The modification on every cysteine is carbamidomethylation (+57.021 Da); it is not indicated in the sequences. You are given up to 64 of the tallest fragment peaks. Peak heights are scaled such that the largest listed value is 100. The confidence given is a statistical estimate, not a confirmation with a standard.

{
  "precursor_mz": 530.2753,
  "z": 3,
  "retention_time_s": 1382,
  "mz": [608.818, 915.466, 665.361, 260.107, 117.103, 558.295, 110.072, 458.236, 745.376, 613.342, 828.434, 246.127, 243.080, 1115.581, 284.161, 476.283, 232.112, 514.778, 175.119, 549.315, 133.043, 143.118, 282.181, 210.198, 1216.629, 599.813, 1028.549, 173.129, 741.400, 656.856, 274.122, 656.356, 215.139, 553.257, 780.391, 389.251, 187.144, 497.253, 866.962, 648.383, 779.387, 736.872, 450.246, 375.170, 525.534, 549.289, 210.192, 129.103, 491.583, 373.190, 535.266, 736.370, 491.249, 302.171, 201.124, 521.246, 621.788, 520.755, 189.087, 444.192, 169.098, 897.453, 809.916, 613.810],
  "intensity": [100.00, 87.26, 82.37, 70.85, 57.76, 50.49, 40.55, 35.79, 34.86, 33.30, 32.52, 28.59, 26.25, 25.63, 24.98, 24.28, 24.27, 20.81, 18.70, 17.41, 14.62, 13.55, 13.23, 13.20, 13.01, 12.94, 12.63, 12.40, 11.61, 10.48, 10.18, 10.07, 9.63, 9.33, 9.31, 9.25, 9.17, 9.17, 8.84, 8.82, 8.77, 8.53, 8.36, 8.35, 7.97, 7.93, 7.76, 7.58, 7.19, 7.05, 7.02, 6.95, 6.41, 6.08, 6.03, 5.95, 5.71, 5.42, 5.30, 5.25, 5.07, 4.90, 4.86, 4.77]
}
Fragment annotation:
m/z 110.07: imm(H)
m/z 133.04: imm(C(cam))
m/z 173.13: int(SI-CO)
m/z 175.12: y1
m/z 187.14: int(LT-CO)
m/z 189.09: int(TS)
m/z 201.12: int(SI)
m/z 215.14: int(LT)
m/z 232.11: a2
m/z 246.13: int(CL-CO)
m/z 260.11: b2
m/z 274.12: int(CL)
m/z 284.16: int(LTS-H2O)
m/z 302.17: int(LTS)
m/z 373.19: b3
m/z 375.17: int(CLT)
m/z 389.25: y3
m/z 458.24: y8 2+
m/z 476.28: y4
m/z 497.25: y13 3+
m/z 514.78: y9 2+
m/z 549.29: y10-H2O 2+
m/z 558.30: y10 2+
m/z 599.81: y11-H2O 2+
m/z 608.82: y11 2+
m/z 613.34: y5
m/z 665.36: y12 2+
m/z 736.37: y13-H2O 2+
m/z 736.87: y13-H2O 2+ isotope
m/z 741.40: y6
m/z 745.38: y13 2+
m/z 828.43: y7
m/z 897.45: y8-H2O
m/z 915.47: y8
m/z 1028.55: y9
m/z 1115.58: y10
m/z 1216.63: y11
Interpretation: VCLTSISSQHSTLR - near certain
Mods: only the fixed ones; Monoisotopic mass: 1587.8039 Da; Error: +0.1 ppm; Matched intensity: 76%; Bonds covered: 12 of 13; Source protein: Zinc finger protein 114 (ZNF114, Q8NC26); Protein positions: 74-87; Organism: Homo sapiens

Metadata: Taxon: Homo sapiens. Conditions of this sample: strain: U2OS; material: cells; method: Q Exactive HF; fraction: F6. The peptides result from digestion with trypsin. Fragment ions were generated by HCD.